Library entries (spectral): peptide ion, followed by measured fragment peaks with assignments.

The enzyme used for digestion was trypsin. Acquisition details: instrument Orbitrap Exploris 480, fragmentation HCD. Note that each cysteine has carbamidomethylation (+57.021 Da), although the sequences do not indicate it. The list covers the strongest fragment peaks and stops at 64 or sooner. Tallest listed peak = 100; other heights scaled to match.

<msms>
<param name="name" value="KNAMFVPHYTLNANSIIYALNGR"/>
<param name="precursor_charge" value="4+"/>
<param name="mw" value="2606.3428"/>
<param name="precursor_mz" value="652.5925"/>
<mzs>101.071 102.055 104.053 120.081 129.103 136.076 159.092 173.129 175.120 199.181 201.124 217.136 229.155 232.141 249.159 272.172 346.183 403.213 459.269 460.259 468.209 483.729 514.242 530.306 531.282 557.608 563.615 586.302 595.295 629.268 646.298 647.668 691.362 693.370 694.360 708.863 709.358 713.347 720.407 744.380 759.385 775.424 801.404 806.457 807.445 822.382 829.927 835.912 837.425 844.916 863.429 870.410 878.946 879.460 887.457 888.498 889.513 892.450 901.462 906.947 984.454 1113.505 1114.495 1205.619</mzs>
<intensities>11 20 10 34 43 41 14 100 14 9 50 11 16 15 10 33 10 13 18 14 18 11 14 33 32 18 14 10 9 12 42 12 15 65 47 16 17 9 13 22 15 10 20 49 40 9 32 37 10 32 11 14 11 13 17 18 14 13 16 9 12 21 11 9</intensities>
<label>"" "" "imm(M)" "imm(F)" "" "imm(Y)" "" "" "y1" "" "" "" "" "y2" "" "" "y3" "" "y4" "" "" "" "" "y5" "" "" "b15(3+)" "" "b10(2+)" "" "" "" "b6" "y6" "" "b12(2+)" "" "" "" "b13(2+)" "" "" "b14(2+)" "y7" "" "" "" "b15-H2O(2+)" "" "b15(2+)" "" "" "" "" "" "" "" "b16-H2O(2+)" "b16(2+)" "" "" "" "" ""</label>
</msms>
Chance of being right: 0.99

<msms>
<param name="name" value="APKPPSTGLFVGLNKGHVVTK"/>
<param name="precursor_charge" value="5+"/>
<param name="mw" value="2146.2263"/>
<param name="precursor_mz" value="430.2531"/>
<mzs>102.055 120.081 129.103 130.087 136.076 141.066 143.118 147.113 159.077 171.113 185.165 187.071 201.123 208.953 213.160 215.140 217.137 226.156 228.134 230.151 234.145 244.165 248.161 276.173 299.172 302.172 315.165 317.182 331.198 360.028 368.231 385.242 386.241 394.246 402.272 412.256 416.246 420.757 425.249 433.590 441.761 444.284 445.289 477.247 498.296 526.815 543.351 544.357 551.273 561.320 576.349 608.783 609.287 618.021 630.387 631.387 640.382 648.296 649.374 649.886 736.398 737.396 761.367 826.372</mzs>
<intensities>9 54 47 6 28 8 19 13 10 28 7 5 6 10 5 5 5 8 7 6 8 8 10 5 7 10 6 16 9 5 7 5 28 20 8 100 5 6 5 5 6 8 9 16 6 33 5 12 7 10 19 5 5 5 16 44 7 8 11 12 5 6 5 8</intensities>
<label>"" "imm(F)" "y1-H2O" "y1-NH3" "" "" "" "y1" "" "" "" "" "" "" "" "y4-NH3(2+)" "" "" "" "y2-H2O" "" "" "y2" "" "" "" "" "" "" "" "" "" "" "b4" "" "" "b9-H2O(2+)" "" "b9(2+)" "y12(3+)" "y8(2+)" "" "" "" "y9(2+)" "y10(2+)" "" "" "" "" "y11(2+)" "" "" "" "" "" "y6" "" "" "y12(2+)" "b8" "" "" ""</label>
</msms>
Chance of being right: 0.99

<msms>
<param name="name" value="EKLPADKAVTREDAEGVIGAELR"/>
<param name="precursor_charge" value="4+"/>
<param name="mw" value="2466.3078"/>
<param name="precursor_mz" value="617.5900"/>
<mzs>101.071 102.055 110.071 120.081 129.066 129.103 171.113 175.119 200.103 216.098 240.134 285.129 288.203 303.130 329.698 333.672 353.218 357.176 371.231 417.248 469.256 488.284 518.296 545.305 563.270 564.958 570.960 597.315 608.819 609.313 612.287 658.389 666.338 670.826 684.350 699.703 713.691 718.408 720.362 737.400 750.698 762.414 776.901 806.358 807.931 818.942 827.429 831.420 833.437 843.446 846.933 848.426 855.938 882.470 882.972 891.475 896.467 905.473 907.394 932.512 1004.423 1019.537 1021.442 1439.719</mzs>
<intensities>9 7 5 29 9 28 5 8 5 14 14 6 14 6 19 6 6 4 11 8 5 12 6 100 5 8 6 7 8 6 4 40 10 8 10 14 7 9 6 11 4 5 4 9 6 5 4 4 25 9 31 4 48 6 7 10 30 40 7 7 6 16 9 5</intensities>
<label>"GA-CO internal" "a1" "" "" "GA internal" "" "AV internal" "y1" "" "" "b2-H2O" "" "y2" "" "y6(2+)" "" "b3-H2O" "AEGV internal" "b3" "y3" "" "y4" "b10-H2O(2+)" "y5" "" "" "b16(3+)" "" "" "" "" "y6" "" "" "" "y20(3+)" "" "" "" "y21(3+)" "" "" "" "" "y15(2+)" "" "b15(2+)" "" "" "y16(2+)" "b16-H2O(2+)" "" "b16(2+)" "" "" "" "b17-H2O(2+)" "b17(2+)" "" "" "" "" "" ""</label>
</msms>
Chance of being right: 0.90

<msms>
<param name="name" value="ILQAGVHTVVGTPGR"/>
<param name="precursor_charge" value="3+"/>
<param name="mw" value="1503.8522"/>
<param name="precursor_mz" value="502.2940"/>
<mzs>101.071 102.055 104.053 110.072 115.087 120.081 129.066 129.103 130.087 136.076 143.119 147.113 173.129 175.119 187.145 199.181 201.124 226.120 227.176 241.082 294.182 402.247 415.706 453.258 468.566 487.266 489.270 493.262 506.214 530.308 557.326 575.822 586.335 612.385 612.843 620.852 621.353 622.337 630.844 631.339 632.312 633.304 639.847 643.388 644.395 668.299 669.882 670.358 676.327 678.366 678.867 683.462 685.402 695.384 696.395 711.453 712.471 760.353 777.377 778.374 786.456 830.532 858.524 923.513</mzs>
<intensities>10 14 5 13 9 100 4 45 9 15 4 21 6 10 4 17 4 9 5 4 18 4 4 4 11 6 4 11 4 8 4 7 8 13 8 10 25 7 9 22 5 4 7 6 8 5 7 13 5 10 45 8 4 4 7 33 5 5 6 8 6 6 15 5</intensities>
<label>"imm(Q)" "" "" "imm(H)" "" "" "" "" "" "" "" "" "" "y1" "" "a2" "" "" "b2" "" "" "" "" "y9-H2O(2+)" "" "y5" "" "" "" "" "" "y12(2+)" "y6" "" "" "" "" "" "y13-H2O(2+)" "y13-NH3(2+)" "" "" "y13(2+)" "" "" "" "" "" "" "" "" "" "y7" "" "y14(2+)" "" "" "" "" "" "y8" "" "" "y9"</label>
</msms>
Chance of being right: 0.99